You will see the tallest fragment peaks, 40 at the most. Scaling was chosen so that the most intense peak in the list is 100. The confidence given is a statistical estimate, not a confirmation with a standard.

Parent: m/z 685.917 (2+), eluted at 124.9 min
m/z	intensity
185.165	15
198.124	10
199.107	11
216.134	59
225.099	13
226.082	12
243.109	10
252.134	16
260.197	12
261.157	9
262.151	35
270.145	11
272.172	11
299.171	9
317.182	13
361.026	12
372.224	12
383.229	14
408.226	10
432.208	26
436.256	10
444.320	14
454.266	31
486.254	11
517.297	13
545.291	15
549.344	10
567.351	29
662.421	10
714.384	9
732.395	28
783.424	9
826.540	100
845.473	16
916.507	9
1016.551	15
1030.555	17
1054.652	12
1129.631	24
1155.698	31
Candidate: SKTDIPATIALLK
Assignment confidence: confident
Other contenders: none close
Mods: none
Explained intensity: 58%
Bonds covered: 6 of 12
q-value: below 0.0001
Protein match: Peptidyl-prolyl cis-trans isomerase SurA (surA, Q8KAA2)
Species: Chlorobaculum tepidum
Neutral mass: 1369.819 Da
Ion assignments:
185.165	15	?
198.124	10	b2-H2O
199.107	11	b2-NH3
216.134	59	b2
225.099	13	?
226.082	12	?
243.109	10	?
252.134	16	int PAT-H2O
260.197	12	y2
261.157	9	?
262.151	35	?
270.145	11	int PAT
272.172	11	?
299.171	9	b3-H2O
317.182	13	b3
361.026	12	?
372.224	12	?
383.229	14	int IPAT
408.226	10	?
432.208	26	b4
436.256	10	?
444.320	14	y4
454.266	31	int PATIA
486.254	11	?
517.297	13	a5
545.291	15	b5
549.344	10	?
567.351	29	int PATIAL
662.421	10	?
714.384	9	?
732.395	28	?
783.424	9	?
826.540	100	y8
845.473	16	?
916.507	9	?
1016.551	15	?
1030.555	17	?
1054.652	12	y10
1129.631	24	?
1155.698	31	y11

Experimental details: organism=Chlorobaculum tepidum TLS. The sample: material: whole cell lysate; time: 40 hours post incubation. Enzyme used for proteolysis: trypsin. Fragmentation by HCD.